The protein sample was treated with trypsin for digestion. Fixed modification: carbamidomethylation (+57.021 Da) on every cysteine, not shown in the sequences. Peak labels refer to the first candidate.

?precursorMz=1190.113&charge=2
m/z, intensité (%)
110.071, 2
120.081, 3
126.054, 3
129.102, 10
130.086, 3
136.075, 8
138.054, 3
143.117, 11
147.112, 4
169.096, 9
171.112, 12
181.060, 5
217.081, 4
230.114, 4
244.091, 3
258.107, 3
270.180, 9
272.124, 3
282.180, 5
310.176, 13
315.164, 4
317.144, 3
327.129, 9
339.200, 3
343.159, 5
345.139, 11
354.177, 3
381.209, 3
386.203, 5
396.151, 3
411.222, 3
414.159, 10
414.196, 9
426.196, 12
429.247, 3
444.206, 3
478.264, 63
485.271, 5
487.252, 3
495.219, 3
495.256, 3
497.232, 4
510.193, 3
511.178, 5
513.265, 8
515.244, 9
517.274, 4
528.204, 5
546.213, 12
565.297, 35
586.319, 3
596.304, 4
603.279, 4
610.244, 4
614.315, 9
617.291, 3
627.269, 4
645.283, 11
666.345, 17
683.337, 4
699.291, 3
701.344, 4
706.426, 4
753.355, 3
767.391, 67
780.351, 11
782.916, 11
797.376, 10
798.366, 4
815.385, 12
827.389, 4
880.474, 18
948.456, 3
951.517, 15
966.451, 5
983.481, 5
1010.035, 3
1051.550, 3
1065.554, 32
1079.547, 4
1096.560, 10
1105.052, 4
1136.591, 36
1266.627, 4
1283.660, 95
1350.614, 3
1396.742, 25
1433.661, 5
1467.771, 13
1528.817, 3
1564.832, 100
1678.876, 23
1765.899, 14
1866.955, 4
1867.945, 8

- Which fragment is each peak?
    147.112 y1
  310.176 y2
  381.209 y3
  478.264 y4
  565.297 y5
  666.345 y6
  767.391 y7
  880.474 y8
  951.517 y9
  1065.554 y10
  1136.591 y11
  1283.660 y12
  1396.742 y13
  1467.771 y14
  1564.832 y15
  782.916 y15(2+)
  1678.876 y16
  1765.899 y17
  1866.955 y18
  1105.052 y22(2+)
  171.112 b2
  270.180 b3
  513.265 b6
  614.315 b7
  701.344 b8
  815.385 b9
  983.481 b11
  1096.560 b12
  129.102 y1-H2O
  130.086 y1-NH3
  1266.627 y12-NH3
  495.256 b6-H2O
  596.304 b7-H2O
  683.337 b8-H2O
  797.376 b9-H2O
  798.366 b9-NH3
  966.451 b11-NH3
  143.117 a2
  485.271 a6
  586.319 a7
  169.096 int(PA)
  230.114 int(GAT)
  244.091 int(N[Deamidated]GA)
  272.124 int(VN[Deamidated]G)
  282.180 int(PAI)
  317.144 int(GATS)
  343.159 int(VN[Deamidated]GA)
  345.139 int(N[Deamidated]GAT)
  429.247 int(PAIF)
  120.081 F immonium
  136.075 Y immonium
  1867.945 y18+i

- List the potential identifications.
  * GIVN[Deamidated]GATSNPAIFANAITTSPAYK (fairly high, 95%)

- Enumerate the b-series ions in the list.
  b2, b3, b6, b7, b8, b9, b11 and b12.